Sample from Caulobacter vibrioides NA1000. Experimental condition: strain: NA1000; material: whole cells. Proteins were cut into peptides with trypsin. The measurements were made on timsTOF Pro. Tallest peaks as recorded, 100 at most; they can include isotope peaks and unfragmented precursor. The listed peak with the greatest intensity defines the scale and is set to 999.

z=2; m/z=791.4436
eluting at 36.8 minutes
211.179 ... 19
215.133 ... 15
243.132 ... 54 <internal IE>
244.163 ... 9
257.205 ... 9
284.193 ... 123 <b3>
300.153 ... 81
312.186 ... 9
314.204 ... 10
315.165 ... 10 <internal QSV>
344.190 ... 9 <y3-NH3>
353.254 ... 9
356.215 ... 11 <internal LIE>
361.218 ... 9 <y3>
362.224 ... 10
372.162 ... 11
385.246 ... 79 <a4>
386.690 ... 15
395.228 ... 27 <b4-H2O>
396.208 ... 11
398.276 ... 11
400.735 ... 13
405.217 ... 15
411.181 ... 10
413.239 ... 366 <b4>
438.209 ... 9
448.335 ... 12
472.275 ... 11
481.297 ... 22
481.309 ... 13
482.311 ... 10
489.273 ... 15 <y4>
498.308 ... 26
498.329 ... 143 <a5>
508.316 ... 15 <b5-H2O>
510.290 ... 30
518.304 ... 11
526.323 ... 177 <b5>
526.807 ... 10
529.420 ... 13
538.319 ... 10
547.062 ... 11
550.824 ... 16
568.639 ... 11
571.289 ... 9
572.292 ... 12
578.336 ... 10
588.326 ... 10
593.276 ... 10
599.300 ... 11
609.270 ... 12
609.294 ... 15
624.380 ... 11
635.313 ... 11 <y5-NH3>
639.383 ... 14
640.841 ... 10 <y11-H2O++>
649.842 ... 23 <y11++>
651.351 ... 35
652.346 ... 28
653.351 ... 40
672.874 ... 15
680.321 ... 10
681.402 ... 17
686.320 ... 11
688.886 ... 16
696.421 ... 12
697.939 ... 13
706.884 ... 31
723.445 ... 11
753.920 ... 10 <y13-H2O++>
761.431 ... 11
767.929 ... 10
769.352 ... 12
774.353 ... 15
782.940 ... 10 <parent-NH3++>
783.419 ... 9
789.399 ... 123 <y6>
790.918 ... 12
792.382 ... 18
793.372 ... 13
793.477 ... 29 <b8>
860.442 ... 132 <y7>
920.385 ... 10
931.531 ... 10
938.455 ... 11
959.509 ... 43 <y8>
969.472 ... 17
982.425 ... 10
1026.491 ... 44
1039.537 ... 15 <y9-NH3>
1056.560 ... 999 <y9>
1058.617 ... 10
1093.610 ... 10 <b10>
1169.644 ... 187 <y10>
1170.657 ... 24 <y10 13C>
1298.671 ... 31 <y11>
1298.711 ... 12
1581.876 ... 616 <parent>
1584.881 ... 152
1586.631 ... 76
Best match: GLIEIPVAHYQSVR (0.99)
Calculated mass: 1580.8675 Da | Matched intensity: 72% | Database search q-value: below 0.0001 | Observed mass: 1580.873 Da | Order not shown by the fragments: G1-I3, H9-Y10, S12-R14